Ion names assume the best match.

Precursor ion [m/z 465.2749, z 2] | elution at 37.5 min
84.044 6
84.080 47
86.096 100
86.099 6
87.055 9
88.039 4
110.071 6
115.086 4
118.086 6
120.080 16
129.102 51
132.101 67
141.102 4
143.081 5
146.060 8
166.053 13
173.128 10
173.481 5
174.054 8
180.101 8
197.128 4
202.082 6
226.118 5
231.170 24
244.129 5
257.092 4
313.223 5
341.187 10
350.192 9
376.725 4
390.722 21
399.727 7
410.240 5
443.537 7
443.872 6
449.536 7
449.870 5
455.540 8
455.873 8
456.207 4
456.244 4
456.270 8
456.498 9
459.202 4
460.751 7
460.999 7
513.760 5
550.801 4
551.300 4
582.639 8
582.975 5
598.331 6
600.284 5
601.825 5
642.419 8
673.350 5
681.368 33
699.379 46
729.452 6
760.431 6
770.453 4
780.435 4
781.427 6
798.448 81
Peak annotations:
ion	m/z
y1	132.101
y2	231.170
b3	313.223
b6	598.331
b7	699.379
b7^2	350.192
b8	798.448
b8^2	399.727
b4-17	410.240
b7-18	681.368
b7-18^2	341.187
b8-18	780.435
b8-17	781.427
b8-18^2	390.722
a8	770.453
precursor-18^2	456.270
imm K-17	84.080
imm L/I	86.096
imm N	87.055
Call: KLANNGTVL
Certainty: 0.99
Modified residues: none
Chemical formula: C40H72N12O13
Monoisotopic mass: 928.5342 Da
Mass error: +1.1 ppm
Explained intensity: 60%
Bond coverage: 4 of 8
Protein match: 5'-nucleotidase domain-containing protein 1 (NT5DC1, Q5TFE4)

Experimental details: The sample is from Homo sapiens. Recorded for this sample: run type: fraction series; strain: SK-N-MC expressing HLA-A*02:01; material: cells; health: Ewing sarcoma; treatment: interferon gamma; dose: 100 IU/mL; time: 24 h; extract: HLA class I peptides (bb7.2 immunoprecipitation); fraction: 4. The samples were not digested with a protease. Note that the data were acquired on Orbitrap Fusion with HCD fragmentation.